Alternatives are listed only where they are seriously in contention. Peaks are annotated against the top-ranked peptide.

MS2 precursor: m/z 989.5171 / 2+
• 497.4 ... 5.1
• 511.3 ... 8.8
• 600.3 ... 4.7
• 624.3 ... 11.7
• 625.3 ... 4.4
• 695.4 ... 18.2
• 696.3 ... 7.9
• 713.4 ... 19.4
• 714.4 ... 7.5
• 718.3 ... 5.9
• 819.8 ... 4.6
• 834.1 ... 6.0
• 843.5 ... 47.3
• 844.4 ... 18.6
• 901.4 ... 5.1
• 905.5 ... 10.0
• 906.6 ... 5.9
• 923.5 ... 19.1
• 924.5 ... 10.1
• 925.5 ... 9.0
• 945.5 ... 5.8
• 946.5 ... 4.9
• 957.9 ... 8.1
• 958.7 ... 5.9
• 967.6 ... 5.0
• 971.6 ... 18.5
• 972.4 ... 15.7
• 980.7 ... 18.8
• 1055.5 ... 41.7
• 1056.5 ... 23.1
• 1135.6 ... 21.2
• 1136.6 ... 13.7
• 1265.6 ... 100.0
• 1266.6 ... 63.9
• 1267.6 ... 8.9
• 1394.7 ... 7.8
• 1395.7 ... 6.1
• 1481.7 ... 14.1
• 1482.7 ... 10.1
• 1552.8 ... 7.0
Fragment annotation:
843.5  y9
1055.5  y11 +PD
1265.6  y13 +PL
1394.7  y14 +E
1481.7  y15 +S
1552.8  y16 +A
497.4  b6
713.4  b8 +SE
923.5  b10 +PL
1135.6  b12 +PD
624.3  y13-H2O^2+
695.4  b8-H2O
905.5  b10-H2O
980.7  precursor-H2O^2+
714.4  b8 M+1
844.4  y9 M+1
906.6  b10-H2O M+1
924.5  b10 M+1
1056.5  y11 M+1
1136.6  b12 M+1
1266.6  y13 M+1
1395.7  y14 M+1
1482.7  y15 M+1
ID: LGAALASEPLPDPGTGTASPR, probable, 90%
Theoretical neutral mass: 1977.0167 Da | Precursor mass error: +1.5 ppm | Share of listed intensity explained: 79% | Bonds covered: 6 of 20 | Measured neutral mass: 1977.020 Da | Termini: one end was not made by the enzyme | Residues whose order the peaks leave open: L1-L5, P9-L10, P11-D12, P13-R21

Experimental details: Experimental condition: run type: standard; material: synthetic tryptic peptide pool. Setup: Orbitrap Fusion ETD, CID. Expect fragment mass errors of up to 0.5 m/z. Material: synthetic peptides.